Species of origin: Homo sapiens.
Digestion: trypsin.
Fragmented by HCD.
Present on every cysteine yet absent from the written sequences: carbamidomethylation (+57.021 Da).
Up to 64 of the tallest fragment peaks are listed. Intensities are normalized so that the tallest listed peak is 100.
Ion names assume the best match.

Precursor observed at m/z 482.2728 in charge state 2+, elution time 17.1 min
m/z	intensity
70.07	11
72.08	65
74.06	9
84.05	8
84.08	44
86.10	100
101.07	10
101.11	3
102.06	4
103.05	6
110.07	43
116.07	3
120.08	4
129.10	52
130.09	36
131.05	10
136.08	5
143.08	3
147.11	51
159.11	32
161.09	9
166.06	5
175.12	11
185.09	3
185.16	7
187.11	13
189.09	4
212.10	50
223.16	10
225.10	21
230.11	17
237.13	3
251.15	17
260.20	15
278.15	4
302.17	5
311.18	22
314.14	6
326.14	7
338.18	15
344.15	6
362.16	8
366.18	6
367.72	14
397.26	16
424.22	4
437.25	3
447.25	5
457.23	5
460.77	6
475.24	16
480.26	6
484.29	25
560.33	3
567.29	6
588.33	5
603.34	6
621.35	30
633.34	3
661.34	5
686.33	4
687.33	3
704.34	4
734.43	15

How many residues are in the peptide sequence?
It contains 8 residues.

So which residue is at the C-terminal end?
The residue is lysine (K).

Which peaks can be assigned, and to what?
- 72.08: immonium V
- 84.08: immonium K-17
- 86.10: immonium L/I
- 101.11: immonium K
- 103.05: a1
- 110.07: immonium H
- 129.10: y1-18
- 130.09: y1-17
- 131.05: b1
- 147.11: y1
- 212.10: b2-18
- 223.16: internal-IH-28
- 225.10: internal-HS
- 230.11: b2
- 251.15: internal-IH
- 260.20: y2
- 302.17: y5-18^2
- 311.18: y5^2
- 338.18: internal-IHS
- 344.15: internal-HSH-18
- 362.16: internal-HSH
- 367.72: y6^2
- 397.26: y3
- 437.25: internal-VIHS
- 475.24: internal-IHSH
- 480.26: b4
- 484.29: y4
- 567.29: b5
- 603.34: y5-18
- 621.35: y5
- 686.33: b6-18
- 704.34: b6
- 734.43: y6

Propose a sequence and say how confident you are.
(carb)-SVIHSHIK - confident

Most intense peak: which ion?
The annotation at m/z 86.10 is immonium L/I, which stands for the immonium ion of leucine or isoleucine.

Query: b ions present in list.
b1, b2, b4, b5 and b6.